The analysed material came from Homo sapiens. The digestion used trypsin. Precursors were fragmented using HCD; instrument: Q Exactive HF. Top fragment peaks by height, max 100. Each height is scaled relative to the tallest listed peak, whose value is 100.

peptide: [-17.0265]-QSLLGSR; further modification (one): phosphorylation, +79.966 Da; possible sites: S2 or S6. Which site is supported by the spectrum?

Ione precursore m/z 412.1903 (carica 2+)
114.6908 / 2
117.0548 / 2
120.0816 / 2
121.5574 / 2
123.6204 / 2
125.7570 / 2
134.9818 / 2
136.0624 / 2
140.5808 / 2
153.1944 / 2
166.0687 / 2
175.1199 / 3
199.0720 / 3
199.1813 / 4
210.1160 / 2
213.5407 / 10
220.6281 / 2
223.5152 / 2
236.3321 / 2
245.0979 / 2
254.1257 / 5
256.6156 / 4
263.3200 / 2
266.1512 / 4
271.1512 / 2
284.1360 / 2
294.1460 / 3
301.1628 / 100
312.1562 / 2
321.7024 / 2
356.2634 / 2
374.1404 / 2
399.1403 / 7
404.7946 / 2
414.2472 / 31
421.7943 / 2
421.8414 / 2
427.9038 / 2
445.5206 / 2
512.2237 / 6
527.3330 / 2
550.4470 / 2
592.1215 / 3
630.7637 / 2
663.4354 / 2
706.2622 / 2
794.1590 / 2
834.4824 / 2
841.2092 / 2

Compatible with y4^2 at 256.6156, y3 at 399.1403 and y4 at 512.2237: S6. Not compatible: S2. It is on S6, making the peptide [-17.0265]-QSLLGS[+79.9663]R.

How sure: good
Peak identities: y1 = 175.1199; y3 = 399.1403; y4 = 512.2237; y4^2 = 256.6156; b2 = 199.0720; b3 = 312.1562; y3-H3PO4 = 301.1628; y4-H3PO4 = 414.2472; y5-H3PO4 = 527.3330; b3-H2O = 294.1460